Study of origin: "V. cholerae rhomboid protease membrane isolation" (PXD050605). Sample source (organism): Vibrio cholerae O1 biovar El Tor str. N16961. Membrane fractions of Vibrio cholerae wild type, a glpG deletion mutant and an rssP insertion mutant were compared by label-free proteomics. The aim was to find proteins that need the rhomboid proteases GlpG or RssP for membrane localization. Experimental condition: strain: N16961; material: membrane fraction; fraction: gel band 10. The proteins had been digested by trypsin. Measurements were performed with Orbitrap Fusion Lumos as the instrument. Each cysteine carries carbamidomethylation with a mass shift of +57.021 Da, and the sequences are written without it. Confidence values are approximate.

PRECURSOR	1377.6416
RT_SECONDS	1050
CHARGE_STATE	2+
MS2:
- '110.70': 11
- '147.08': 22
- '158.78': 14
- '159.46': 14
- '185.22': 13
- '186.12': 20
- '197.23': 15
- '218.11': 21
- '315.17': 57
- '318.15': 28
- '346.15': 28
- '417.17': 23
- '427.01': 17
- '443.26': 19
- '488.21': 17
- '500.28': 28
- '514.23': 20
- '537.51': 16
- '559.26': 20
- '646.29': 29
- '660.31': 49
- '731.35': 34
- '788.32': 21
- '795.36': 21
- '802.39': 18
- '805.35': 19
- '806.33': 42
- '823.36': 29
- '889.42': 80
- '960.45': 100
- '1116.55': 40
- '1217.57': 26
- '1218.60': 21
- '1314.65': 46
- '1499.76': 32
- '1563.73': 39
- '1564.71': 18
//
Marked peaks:
147.08,y1
186.12,GK internal
218.11,y2
315.17,y3
318.15,b3-H2O
346.15,CGK internal
417.17,TSNN internal
443.26,y4
500.28,y5
660.31,y6
731.35,y7
795.36,a8
805.35,b8-H2O
806.33,b8-NH3
823.36,b8
889.42,y9
960.45,y10
1116.55,y12
1563.73,y16
Plausible peptides:
- YTAATSNNPATVAM[Oxidation]QTGVAGTACGKPAQ - 90%
Formula: C113H184N34O42S2
Calculated monoisotopic mass: 2753.2749 Da
Error: -2.3 ppm
Backbone bonds with an ion: 12 of 27
Taxon: Vibrio cholerae
Observed mass: 2753.269 Da